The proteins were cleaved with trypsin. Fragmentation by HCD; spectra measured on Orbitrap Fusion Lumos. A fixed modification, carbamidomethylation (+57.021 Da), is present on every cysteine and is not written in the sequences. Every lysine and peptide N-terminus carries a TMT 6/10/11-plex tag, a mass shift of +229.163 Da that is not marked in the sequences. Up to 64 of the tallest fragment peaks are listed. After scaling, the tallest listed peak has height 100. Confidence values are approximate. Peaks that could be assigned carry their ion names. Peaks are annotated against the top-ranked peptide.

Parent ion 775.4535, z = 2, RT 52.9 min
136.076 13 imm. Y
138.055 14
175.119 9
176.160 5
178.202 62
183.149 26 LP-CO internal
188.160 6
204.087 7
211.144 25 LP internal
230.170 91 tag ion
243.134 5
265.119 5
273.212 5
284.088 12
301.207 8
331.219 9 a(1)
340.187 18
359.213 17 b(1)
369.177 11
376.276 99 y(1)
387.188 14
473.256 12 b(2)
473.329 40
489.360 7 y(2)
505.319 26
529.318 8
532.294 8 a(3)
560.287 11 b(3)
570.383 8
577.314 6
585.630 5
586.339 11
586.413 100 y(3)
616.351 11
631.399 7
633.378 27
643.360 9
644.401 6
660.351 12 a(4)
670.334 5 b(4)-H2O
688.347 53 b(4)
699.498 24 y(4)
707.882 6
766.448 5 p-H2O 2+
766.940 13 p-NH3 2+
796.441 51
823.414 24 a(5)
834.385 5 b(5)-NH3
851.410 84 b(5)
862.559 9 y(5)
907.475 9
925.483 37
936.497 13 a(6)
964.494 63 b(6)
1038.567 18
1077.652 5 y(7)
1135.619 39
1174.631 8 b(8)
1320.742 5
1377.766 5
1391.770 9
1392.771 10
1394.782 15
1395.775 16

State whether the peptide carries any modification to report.
Modifications to report: none.

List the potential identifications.
* ENSQYLPIK | 99%

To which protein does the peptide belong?
Complement C5 (C5, P06684), residues 1124 to 1132.